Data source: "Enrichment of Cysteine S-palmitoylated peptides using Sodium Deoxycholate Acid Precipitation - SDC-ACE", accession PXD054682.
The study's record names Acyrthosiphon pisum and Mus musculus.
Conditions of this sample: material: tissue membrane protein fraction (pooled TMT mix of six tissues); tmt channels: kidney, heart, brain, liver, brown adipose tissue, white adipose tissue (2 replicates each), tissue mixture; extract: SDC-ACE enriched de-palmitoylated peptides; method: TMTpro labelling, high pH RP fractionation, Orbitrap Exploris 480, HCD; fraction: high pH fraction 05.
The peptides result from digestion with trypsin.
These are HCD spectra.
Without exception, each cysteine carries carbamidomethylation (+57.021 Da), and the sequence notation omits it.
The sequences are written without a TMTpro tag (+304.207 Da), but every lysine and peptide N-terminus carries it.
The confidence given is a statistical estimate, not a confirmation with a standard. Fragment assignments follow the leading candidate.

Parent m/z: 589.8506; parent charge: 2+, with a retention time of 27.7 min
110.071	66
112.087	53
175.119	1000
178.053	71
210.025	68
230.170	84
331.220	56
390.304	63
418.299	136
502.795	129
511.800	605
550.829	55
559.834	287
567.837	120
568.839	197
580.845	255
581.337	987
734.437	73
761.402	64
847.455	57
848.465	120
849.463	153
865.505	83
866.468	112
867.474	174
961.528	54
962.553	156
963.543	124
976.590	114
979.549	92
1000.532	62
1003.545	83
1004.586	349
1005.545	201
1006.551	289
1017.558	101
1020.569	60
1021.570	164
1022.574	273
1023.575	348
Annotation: 175.119 y_1, 331.220 y_2, 761.402 y_6, 418.299 b_1, 734.437 b_4, 1004.586 b_6, 502.795 b_6 2+, 390.304 a_1, 976.590 a_6, 580.845 precursor-H2O 2+, 581.337 precursor-NH3 2+, 112.087 Imm-R-NH3
Suggested sequence: ISTQNRR
Confidence in the match: 0.80